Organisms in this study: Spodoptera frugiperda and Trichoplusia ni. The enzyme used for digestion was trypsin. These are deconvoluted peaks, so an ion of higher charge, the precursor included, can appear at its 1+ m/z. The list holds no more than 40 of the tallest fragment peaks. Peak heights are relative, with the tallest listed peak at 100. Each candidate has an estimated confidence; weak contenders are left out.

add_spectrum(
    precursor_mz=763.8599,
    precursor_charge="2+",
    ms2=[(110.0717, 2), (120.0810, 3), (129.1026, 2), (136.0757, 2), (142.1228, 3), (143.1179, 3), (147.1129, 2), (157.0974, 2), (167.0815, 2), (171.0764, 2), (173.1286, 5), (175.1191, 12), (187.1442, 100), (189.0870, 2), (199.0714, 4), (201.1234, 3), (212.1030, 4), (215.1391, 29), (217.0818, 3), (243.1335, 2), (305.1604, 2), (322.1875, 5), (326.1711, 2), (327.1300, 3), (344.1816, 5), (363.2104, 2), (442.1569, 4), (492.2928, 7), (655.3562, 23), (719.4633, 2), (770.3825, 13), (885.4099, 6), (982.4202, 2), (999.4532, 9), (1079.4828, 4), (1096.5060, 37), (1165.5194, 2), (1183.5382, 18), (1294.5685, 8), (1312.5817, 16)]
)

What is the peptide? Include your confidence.
TIESPNDDYGLFR (99%)

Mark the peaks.
y1: 175.1191
y2: 322.1875
y4: 492.2928
y5: 655.3562
y6: 770.3825
y7: 885.4099
y8: 999.4532
y9: 1096.5060
y10: 1183.5382
y11: 1312.5817
b2: 215.1391
b3: 344.1816
y2-NH3: 305.1604
y8-NH3: 982.4202
y9-NH3: 1079.4828
y10-H2O: 1165.5194
y11-H2O: 1294.5685
b3-H2O: 326.1711
a2: 187.1442
int ES-CO: 189.0870
int ES-H2O: 199.0714
int PN: 212.1030
int ES: 217.0818
int IE: 243.1335
int PND: 327.1300
int PNDD: 442.1569
F immonium: 120.0810
Y immonium: 136.0757

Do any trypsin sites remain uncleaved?
Missed sites: 0.

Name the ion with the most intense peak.
The annotation at m/z 187.1442 is a2, which stands for the first 2 residues (TI), charge 1+, minus CO.